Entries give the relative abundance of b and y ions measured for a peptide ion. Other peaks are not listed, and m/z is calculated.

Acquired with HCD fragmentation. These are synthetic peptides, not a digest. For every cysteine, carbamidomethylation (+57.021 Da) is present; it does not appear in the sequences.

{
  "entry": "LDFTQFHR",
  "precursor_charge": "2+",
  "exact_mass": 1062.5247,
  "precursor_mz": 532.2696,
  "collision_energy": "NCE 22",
  "peaks": [[175.119, 14, "y1"], [229.118, 19, "b2"], [312.178, 12, "y2"], [344.680, 3, "y5 2+"], [376.187, 7, "b3"], [418.214, 100, "y6 2+"], [459.246, 17, "y3"], [475.728, 32, "y7 2+"], [477.234, 6, "b4"], [587.305, 19, "y4"], [605.293, 4, "b5"], [688.353, 25, "y5"], [752.361, 3, "b6"], [835.421, 22, "y6"], [889.420, 9, "b7"], [950.448, 10, "y7"]]
}

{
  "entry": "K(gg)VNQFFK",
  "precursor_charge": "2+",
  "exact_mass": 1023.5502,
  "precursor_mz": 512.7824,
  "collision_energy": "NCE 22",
  "peaks": [[147.113, 35, "y1"], [294.181, 21, "y2"], [342.214, 31, "b2"], [441.250, 22, "y3"], [456.257, 30, "b3"], [569.308, 8, "y4"], [584.315, 10, "b4"], [683.351, 100, "y5"], [731.383, 20, "b5"], [782.420, 16, "y6"], [878.452, 39, "b6"]]
}

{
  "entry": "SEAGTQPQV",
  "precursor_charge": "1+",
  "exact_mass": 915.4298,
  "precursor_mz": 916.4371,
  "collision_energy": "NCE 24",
  "peaks": [[246.145, 1, "y2"], [288.119, 2, "b3"], [343.198, 100, "y3"], [345.140, 2, "b4"], [446.188, 4, "b5"], [471.256, 9, "y4"], [572.304, 2, "y5"], [574.247, 44, "b6"], [629.325, 4, "y6"], [671.299, 2, "b7"], [700.362, 12, "y7"], [799.358, 9, "b8"]]
}

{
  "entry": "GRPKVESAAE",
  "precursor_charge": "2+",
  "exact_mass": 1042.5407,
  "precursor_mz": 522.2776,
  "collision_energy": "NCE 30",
  "peaks": [[148.060, 58, "y1"], [214.130, 42, "b2"], [219.098, 78, "y2"], [334.198, 19, "b6 2+"], [377.714, 20, "b7 2+"], [413.233, 80, "b8 2+"], [439.278, 17, "b4"], [448.751, 100, "b9 2+"], [506.209, 7, "y5"], [538.346, 30, "b5"], [667.389, 47, "b6"], [754.421, 19, "b7"], [825.458, 61, "b8"], [830.425, 22, "y8"], [896.495, 32, "b9"]]
}